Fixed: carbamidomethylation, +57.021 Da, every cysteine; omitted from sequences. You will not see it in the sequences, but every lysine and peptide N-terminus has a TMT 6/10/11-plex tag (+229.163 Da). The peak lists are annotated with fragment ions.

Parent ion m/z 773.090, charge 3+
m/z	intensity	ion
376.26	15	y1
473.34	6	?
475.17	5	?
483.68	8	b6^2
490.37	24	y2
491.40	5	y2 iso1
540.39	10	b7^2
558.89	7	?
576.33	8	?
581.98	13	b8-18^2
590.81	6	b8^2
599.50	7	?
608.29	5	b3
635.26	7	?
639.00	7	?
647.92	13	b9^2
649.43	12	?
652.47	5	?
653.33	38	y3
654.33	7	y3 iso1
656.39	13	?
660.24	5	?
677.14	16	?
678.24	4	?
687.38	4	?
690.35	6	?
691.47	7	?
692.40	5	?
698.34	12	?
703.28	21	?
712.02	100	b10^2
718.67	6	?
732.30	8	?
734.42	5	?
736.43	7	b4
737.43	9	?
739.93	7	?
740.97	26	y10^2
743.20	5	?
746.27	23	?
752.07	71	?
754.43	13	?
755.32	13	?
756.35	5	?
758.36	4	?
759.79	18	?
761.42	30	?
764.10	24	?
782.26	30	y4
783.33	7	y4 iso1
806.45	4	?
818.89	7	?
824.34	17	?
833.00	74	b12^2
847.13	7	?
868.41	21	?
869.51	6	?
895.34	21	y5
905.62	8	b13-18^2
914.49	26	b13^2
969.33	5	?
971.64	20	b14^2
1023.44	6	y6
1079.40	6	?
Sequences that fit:
1) LQHQTELTNQLEYNK	99%
Elemental formula: C96[13C]8H167N25[15N]2O32; Calculated mass: 2316.2480 Da; Protein's organism: Homo sapiens; Precursor neutral mass: 2316.248 Da; Order not fixed by the main ion series: L1-H3

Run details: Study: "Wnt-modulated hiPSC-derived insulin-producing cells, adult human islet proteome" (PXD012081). Sample source (organism): Homo sapiens. Conditions of this sample: run type: fraction series; material: hiPSC-derived pancreatic endocrine cells and adult pancreatic islets (mixed in TMT pool); extract: basic pH reversed-phase peptide fraction. Proteolytic enzyme: trypsin. MS/MS on Orbitrap Fusion, fragmentation by CID. Fragment masses are of low resolution, good to about 0.5 m/z.